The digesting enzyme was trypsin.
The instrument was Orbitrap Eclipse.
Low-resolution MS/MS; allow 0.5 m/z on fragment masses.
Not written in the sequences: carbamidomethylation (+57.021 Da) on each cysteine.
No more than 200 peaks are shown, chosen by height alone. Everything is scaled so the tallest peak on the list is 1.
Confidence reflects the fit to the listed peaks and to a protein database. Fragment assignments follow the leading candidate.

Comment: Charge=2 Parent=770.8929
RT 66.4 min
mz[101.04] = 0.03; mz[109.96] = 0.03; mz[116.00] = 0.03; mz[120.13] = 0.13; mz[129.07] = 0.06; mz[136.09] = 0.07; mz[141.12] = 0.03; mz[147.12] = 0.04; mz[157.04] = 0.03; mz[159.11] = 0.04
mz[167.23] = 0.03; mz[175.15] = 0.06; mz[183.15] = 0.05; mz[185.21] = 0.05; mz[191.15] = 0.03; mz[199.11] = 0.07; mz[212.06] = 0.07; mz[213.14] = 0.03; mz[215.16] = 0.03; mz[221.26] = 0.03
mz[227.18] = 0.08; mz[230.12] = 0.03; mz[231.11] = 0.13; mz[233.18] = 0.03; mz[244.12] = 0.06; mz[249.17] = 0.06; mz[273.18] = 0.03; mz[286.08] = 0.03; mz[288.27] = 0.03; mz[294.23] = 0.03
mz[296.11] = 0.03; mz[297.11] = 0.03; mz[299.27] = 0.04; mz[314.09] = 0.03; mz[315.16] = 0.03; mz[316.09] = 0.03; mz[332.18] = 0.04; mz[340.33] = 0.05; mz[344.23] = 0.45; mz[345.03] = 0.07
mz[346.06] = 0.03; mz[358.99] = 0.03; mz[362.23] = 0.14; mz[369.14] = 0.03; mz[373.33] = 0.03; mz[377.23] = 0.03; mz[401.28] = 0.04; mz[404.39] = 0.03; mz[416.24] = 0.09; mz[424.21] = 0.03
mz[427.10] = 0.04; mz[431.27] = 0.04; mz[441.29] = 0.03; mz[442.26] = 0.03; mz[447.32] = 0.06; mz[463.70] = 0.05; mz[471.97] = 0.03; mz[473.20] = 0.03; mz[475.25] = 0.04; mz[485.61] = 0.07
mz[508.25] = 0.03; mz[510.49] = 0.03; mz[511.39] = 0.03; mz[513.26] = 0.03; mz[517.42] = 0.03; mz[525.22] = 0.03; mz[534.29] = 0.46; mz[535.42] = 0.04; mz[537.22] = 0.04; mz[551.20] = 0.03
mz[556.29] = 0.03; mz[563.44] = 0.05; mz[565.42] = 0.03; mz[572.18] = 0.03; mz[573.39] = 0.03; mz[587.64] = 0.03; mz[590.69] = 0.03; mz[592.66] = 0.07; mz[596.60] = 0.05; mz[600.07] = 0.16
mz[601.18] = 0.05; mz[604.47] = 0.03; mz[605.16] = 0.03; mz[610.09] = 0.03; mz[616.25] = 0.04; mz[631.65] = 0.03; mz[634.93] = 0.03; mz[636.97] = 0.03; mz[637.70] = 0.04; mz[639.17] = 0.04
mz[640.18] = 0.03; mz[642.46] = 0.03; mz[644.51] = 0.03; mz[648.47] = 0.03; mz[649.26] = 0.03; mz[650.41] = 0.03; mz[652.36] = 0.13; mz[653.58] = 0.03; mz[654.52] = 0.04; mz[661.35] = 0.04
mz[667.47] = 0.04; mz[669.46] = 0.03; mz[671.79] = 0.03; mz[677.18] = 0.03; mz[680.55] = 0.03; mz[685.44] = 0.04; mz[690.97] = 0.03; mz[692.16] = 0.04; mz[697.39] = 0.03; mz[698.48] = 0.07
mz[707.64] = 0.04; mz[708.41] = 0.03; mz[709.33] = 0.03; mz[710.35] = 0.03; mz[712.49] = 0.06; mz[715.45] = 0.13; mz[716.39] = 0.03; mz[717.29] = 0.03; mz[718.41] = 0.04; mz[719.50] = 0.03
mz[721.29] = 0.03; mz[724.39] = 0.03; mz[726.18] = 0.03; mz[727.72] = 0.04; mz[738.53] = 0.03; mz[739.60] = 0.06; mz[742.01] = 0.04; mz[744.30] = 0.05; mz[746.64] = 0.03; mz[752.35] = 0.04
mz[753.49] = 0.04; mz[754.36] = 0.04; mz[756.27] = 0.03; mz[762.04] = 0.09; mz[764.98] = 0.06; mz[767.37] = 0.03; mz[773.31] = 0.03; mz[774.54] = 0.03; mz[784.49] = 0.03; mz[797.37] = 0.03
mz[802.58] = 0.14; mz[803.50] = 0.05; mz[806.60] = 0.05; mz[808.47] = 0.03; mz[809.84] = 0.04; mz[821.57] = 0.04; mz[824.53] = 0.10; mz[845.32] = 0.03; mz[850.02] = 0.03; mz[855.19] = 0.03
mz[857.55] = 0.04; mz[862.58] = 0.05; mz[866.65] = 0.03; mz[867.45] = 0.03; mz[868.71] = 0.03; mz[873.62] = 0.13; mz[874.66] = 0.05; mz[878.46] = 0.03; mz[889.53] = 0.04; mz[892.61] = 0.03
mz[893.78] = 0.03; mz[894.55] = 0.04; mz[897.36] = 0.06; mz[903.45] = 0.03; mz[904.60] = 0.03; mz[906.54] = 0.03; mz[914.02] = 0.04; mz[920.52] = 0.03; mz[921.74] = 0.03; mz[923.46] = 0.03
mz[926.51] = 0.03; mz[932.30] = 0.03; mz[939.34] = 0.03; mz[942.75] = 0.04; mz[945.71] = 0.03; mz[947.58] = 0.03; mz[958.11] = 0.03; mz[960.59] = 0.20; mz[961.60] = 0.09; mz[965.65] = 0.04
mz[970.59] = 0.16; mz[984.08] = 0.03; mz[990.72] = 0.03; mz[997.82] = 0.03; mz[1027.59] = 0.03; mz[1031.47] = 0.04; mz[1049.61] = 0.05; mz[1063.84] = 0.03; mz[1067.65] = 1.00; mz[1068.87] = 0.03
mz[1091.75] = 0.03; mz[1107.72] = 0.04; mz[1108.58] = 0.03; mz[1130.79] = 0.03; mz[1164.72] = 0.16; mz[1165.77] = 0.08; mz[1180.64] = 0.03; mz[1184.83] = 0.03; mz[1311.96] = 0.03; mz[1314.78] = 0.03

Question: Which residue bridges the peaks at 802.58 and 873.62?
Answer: The residue mass of alanine (A) is 71.04, which matches the gap of 71.04.

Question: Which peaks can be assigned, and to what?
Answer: 120.13 (F immonium), 141.12 (b2-H2O), 159.11 (b2), 175.15 (y1), 230.12 (b3), 377.23 (b4), 404.39 (y3), 416.24 (b5-H2O), 650.41 (b7-H2O), 715.45 (y6), 716.39 (y6 isotope), 762.04 (precursor-H2O++), 784.49 (y7-H2O), 802.58 (y7), 803.50 (y7 isotope), 808.47 (b9-H2O), 873.62 (y8), 874.66 (y8 isotope), 923.46 (b10), 960.59 (y9), 961.60 (y9 isotope), 1107.72 (y10), 1108.58 (y10 isotope), 1164.72 (y11), 1165.77 (y11 isotope)

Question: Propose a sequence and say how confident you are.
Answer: ASAFGFSASPLTTQR, probability 99%

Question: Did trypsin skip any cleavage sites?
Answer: There are none.

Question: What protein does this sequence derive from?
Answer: Chorein N-terminal domain-containing protein (TGME49_248510, S8ERY5), residues 1159 to 1173.

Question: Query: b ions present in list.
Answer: b2, b3, b4 and b10.